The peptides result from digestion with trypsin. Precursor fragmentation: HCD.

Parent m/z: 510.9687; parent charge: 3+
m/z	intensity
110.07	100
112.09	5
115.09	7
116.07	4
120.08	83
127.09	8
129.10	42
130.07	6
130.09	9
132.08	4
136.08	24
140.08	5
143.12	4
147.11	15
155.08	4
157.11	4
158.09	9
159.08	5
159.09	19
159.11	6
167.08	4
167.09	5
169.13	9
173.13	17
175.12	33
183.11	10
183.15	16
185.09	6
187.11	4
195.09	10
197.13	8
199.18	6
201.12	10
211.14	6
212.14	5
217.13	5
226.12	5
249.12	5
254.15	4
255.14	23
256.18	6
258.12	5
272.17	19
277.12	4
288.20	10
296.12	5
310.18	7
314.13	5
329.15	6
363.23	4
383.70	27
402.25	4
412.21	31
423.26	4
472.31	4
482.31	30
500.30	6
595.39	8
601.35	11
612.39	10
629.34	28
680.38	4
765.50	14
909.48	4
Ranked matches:
* RVPFEHGLLPIPR: very strong, 99%
Monoisotopic mass: 1529.8831 Da; Mass error: +0.8 ppm; Measured neutral mass: 1529.884 Da; Order not shown by the fragments: R1-V2, P3-F4, P10-I11
Fragment annotation: 110.07 immonium H; 112.09 immonium R-NH3; 120.08 b2-NH3++; 157.11 y1-H2O; 158.09 y1-NH3; 167.09 int. HG-CO; 169.13 int. VP-CO; 175.12 y1; 183.15 int. LP-CO; 195.09 int. HG; 197.13 int. VP; 211.14 int. LP; 249.12 int. FE-CO; 255.14 y2-NH3; 256.18 b2; 272.17 y2; 277.12 int. FE; 383.70 b6++; 412.21 b7++; 482.31 y4; 500.30 b4; 595.39 y5; 601.35 a5; 629.34 b5; 765.50 y7